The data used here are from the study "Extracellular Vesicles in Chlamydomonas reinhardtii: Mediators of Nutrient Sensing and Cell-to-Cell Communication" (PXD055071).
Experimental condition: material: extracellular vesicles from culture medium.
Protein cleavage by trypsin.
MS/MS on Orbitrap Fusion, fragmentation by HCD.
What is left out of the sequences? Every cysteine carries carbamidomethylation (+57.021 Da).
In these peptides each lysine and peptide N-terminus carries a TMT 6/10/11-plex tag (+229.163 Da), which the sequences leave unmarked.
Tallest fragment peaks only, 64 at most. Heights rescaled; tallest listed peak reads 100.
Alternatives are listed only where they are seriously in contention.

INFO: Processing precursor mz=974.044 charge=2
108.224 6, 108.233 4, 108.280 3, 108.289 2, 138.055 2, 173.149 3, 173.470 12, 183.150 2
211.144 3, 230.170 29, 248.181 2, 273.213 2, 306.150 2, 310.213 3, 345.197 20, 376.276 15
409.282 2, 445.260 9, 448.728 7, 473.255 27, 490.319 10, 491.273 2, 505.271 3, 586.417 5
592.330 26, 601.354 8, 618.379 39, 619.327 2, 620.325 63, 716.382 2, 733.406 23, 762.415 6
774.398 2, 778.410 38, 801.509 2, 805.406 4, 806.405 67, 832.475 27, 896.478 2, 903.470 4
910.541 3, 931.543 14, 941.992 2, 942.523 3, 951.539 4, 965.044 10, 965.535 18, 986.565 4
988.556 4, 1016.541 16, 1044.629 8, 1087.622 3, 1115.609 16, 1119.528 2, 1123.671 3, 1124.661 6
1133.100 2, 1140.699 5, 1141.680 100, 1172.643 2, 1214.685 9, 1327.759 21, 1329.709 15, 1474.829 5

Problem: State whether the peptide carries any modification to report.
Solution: No, none to report.

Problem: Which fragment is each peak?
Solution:
376.276  y1 +K
490.319  y2 +N
618.379  y3 +Q
733.406  y4 +D
832.475  y5 +V
931.543  y6 +V
1044.629  y7 +L
1141.680  y8 +P
1327.759  y9 +W
1474.829  y10 +F
345.197  b1 +D
473.255  b2 +Q
620.325  b3 +F
806.405  b4 +W
1016.541  b6 +PL
1115.609  b7 +V
1214.685  b8 +V
1329.709  b9 +D
601.354  y3-NH3
716.382  y4-NH3
1123.671  y8-H2O
1124.661  y8-NH3
445.260  a2
592.330  a3
778.410  a4
1087.622  a7
965.044  precursor-H2O(2+)
965.535  precursor-NH3(2+)
183.150  internal PL-CO
211.144  internal PL
310.213  internal PLV
409.282  internal PLVV
230.170  cleaved tag

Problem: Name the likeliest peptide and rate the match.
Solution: DQFWPLVVDQNK (0.99)

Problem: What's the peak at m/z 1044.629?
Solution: What appears at m/z 1044.629 is y7, namely the last 7 residues (LVVDQNK), charge 1+.

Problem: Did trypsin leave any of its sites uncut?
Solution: No.

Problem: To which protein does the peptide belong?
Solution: Chitinase (CHLRE_10g458350v5, A0A2K3DBP7), residues 6072 to 6083.